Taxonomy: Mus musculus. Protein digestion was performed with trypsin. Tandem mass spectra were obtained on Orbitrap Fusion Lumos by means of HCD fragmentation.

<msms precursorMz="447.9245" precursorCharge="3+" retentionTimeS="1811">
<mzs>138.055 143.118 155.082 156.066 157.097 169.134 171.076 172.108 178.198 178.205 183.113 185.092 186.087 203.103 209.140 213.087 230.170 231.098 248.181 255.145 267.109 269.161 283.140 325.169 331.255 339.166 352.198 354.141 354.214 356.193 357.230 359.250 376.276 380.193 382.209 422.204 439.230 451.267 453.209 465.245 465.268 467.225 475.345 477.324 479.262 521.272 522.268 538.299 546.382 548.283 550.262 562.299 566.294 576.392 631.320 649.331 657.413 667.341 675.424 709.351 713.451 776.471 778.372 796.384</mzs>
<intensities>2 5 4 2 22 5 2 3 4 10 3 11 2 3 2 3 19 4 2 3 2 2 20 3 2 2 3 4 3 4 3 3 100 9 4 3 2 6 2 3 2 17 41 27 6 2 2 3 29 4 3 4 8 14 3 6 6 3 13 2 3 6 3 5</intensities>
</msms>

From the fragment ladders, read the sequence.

The 3+ precursor ion, m/z 447.9245, has neutral mass 1340.752 Da.

Reading the y ions from the C-terminus, with water plus a proton (19.018) as the start:
y1 376.276: +357.258 = K(+229.16)
y2 475.345: +99.069 = V
y3 546.382: +71.037 = A
y4 675.424: +129.042 = E
y5 776.471: +101.047 = T
Subtract the last y ion from the whole peptide (MH+): 565.29 = residues not identified by this step

b ions in order from the N-terminus, measured from a proton (1.007):
b2 185.092: +184.085 = a gap (could be P + S, in either order)
b4 339.166: +154.074 = a gap (could be G + P, in either order)
b5 467.225: +128.059 = Q
b6 566.294: +99.069 = V
b7 667.341: +101.047 = T
b8 796.384: +129.043 = E
Last b -> MH+ - H2O (whole peptide): 527.36 = residues not identified by this step

Combined: <gap 184.085><gap 154.074>QVTEAVK(+229.16). These steps give only the mass of each gap.

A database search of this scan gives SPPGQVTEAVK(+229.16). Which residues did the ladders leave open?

184.085 = SP (calculated 184.085)
154.074 = PG (calculated 154.074)
Whole peptide: calculated 1340.750 Da, measured 1340.752.

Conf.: 0.99
Fragment annotation: 155.082: PG internal | 157.097: a2 | 185.092: b2 | 186.087: GQ internal | 203.103: TE-CO internal | 213.087: TE-H2O internal | 230.170: tag ion | 231.098: TE internal | 283.140: PGQ internal | 339.166: b4 | 354.214: y8+++ | 359.250: y1-NH3 | 376.276: y1 | 380.193: PPGQ internal | 382.209: PGQV internal | 439.230: a5 | 467.225: b5 | 475.345: y2 | 479.262: PPGQV internal | 538.299: a6 | 546.382: y3 | 548.283: b6-H2O | 566.294: b6 | 649.331: b7-H2O | 657.413: y4-H2O | 667.341: b7 | 675.424: y4 | 776.471: y5 | 778.372: b8-H2O | 796.384: b8